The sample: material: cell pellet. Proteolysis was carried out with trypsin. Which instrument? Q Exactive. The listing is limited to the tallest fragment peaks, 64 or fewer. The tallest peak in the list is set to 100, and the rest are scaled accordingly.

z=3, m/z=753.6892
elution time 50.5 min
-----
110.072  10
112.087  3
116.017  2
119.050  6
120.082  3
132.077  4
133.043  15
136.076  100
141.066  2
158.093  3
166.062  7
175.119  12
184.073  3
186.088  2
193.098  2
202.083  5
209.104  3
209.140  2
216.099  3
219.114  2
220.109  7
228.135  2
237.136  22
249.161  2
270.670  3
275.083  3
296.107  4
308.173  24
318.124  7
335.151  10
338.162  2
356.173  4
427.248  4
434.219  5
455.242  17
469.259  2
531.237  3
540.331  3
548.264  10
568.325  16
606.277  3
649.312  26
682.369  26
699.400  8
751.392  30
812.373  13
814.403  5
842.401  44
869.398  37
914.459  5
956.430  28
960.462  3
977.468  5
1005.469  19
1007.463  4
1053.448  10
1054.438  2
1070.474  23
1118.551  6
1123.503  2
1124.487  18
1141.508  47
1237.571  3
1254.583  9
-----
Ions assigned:
175.119  y1
335.151  y2
434.219  y3
548.264  y4
649.312  y5
812.373  y6
869.398  y7
956.430  y8
1070.474  y9
1141.508  y10
1254.583  y11
237.136  b2
308.173  b3
455.242  b4
568.325  b5
682.369  b6
842.401  b7
1005.469  b8
1118.551  b9
158.093  y1-17
318.124  y2-17
531.237  y4-17
1053.448  y9-17
1123.503  y10-18
1124.487  y10-17
1237.571  y11-17
209.140  a2
427.248  a4
540.331  a5
814.403  a7
977.468  a8
184.073  int. NS-18
186.088  int. AN
202.083  int. NS
209.104  int. HA
216.099  int. TN
219.114  int. AF
228.135  int. IN
275.083  int. NC[+57.0215]
356.173  int. HAF
469.259  int. HAFI
110.072  Imm-H
112.087  Imm-R-17
120.082  Imm-F
133.043  Imm-C(cam)
136.076  Imm-Y
Plausible peptides:
* VHAFINC[+57.0215]YIANSGYTNVC[+57.0215]R, 0.99
Mods: carbamidomethylation on C7 and carbamidomethylation on C18
Calculated mass: 2258.0361 Da
Intensity explained: 87%
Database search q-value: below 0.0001
Neutral mass: 2258.046 Da
Residues whose order the peaks leave open: V1-H2